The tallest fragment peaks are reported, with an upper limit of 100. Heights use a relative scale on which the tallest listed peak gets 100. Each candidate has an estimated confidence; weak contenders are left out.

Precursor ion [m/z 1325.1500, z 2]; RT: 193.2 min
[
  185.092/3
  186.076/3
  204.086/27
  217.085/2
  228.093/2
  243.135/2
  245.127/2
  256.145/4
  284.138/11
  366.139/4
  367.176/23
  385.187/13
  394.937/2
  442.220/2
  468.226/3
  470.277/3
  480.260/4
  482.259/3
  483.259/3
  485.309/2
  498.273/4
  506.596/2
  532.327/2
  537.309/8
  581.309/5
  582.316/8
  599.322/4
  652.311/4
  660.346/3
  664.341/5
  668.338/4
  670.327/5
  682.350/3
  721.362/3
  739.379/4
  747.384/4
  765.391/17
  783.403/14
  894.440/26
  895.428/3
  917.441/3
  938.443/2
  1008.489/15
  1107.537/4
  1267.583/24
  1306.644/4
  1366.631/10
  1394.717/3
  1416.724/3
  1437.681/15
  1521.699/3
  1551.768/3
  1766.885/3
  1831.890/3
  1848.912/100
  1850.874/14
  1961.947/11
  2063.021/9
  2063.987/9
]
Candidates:
#1 TTTPWTLPSNLAVC[+57.0215]VNPEMQYVK, 0.98
Formula: C118H185N29O36S2 | Calculated monoisotopic mass: 2648.2978 Da | Mass error: -4.7 ppm | Bonds covered: 11 of 22 | Species: Homo sapiens
Ions assigned: [(1848.912, "y16"), (894.440, "y7"), (1267.583, "y10"), (367.176, "int TPW-H2O"), (1437.681, "y12"), (1008.489, "y8"), (783.403, "b7-H2O"), (385.187, "int TPW"), (284.138, "int PW"), (1961.947, "y17"), (1366.631, "y11"), (2063.021, "y18"), (537.309, "y4"), (670.327, "b6-H2O"), (668.338, "y5"), (256.145, "int PW-CO"), (1107.537, "y9"), (1831.890, "y16-NH3"), (682.350, "int PWTLPS"), (185.092, "b2-H2O")]

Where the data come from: Species sampled: Homo sapiens. Sample conditions: strain: OVISE; material: cultured cells; genotype: ARID1A mutant with tet-inducible wild-type ARID1A; treatment: vehicle (DMSO); time: 96 h; medium: RPMI 1640 with 10% fetal calf serum. The experiment used HCD for fragmentation.